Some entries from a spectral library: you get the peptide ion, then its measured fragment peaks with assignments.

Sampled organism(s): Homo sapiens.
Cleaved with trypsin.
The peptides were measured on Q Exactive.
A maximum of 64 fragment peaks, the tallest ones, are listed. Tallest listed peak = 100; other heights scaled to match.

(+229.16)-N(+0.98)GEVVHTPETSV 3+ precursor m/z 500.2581
110.071 100 imm(H)
118.086 30 y1
120.081 39
133.032 5
136.076 16
150.058 7
159.113 15
167.081 6
170.081 19
173.149 5
175.119 10
176.082 4
187.108 6 y2-H2O
193.108 6
198.076 21
199.107 16 internal-TP
205.118 15 y2
213.087 6
227.102 14 internal-PE
230.170 44 intact tag
237.134 6 internal-VH
239.113 12 internal-HT
248.180 11
253.118 7
263.102 6
271.128 5
273.212 14
281.113 56
299.123 12
301.207 9
306.158 5
310.139 10 internal-TPE-H2O
328.150 6 internal-TPE
345.197 41 b1
352.186 5
359.213 7
376.275 51
401.271 4
402.219 8 b2
429.266 24
433.732 16 b6^2
461.253 6
473.255 6
473.328 4
475.251 5 b7-H2O^2
484.255 13 b7^2
487.306 5
503.266 9 a3
505.318 25
509.780 8
523.776 6 b8-H2O^2
531.261 46 b3
564.334 8
592.328 9
602.332 16 a4
602.372 48
630.328 68 b4
634.359 9
693.375 4
701.401 17 a5
721.372 7
729.397 86 b5
838.461 6 a6
866.455 9 b6
How sure: 0.99

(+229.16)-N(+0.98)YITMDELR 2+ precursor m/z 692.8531
110.071 16
112.086 4 imm(R-NH3)
115.086 6
116.070 9
120.080 35
136.075 23 imm(Y)
152.056 4
156.113 5
158.092 22 y1-NH3
171.075 6
173.149 7
175.118 60 y1
175.156 6
186.152 10
188.159 5
197.128 8 internal-IT-H2O
201.122 5
205.100 4 internal-TM-CO
207.112 5
211.008 5
215.138 10 internal-IT
217.081 4 internal-DE-CO
230.169 63 intact tag
233.094 5 internal-TM
235.107 4
243.133 5 internal-EL
245.076 9 internal-DE
248.091 6
248.180 29
249.159 9
271.175 13 y2-NH3
273.211 39
288.202 41 y2
345.196 100 b1
348.121 8 internal-TMD
359.210 5
376.115 6 internal-MDE
376.274 25
382.208 6
417.244 37 y3
505.317 7
508.259 18 b2
532.273 4 y4
576.353 6
593.346 6 a3
621.342 17 b3
632.308 6
641.368 4
704.383 8 b4-H2O
722.392 12 b4
764.354 5 y6
779.372 6
848.396 4
853.447 5
877.444 5 y7
968.453 18 b6
996.479 7
1040.504 50 y8
1057.564 4
1097.498 6 b7
1155.529 6
1228.561 5
1229.577 5
1230.575 12
How sure: 0.99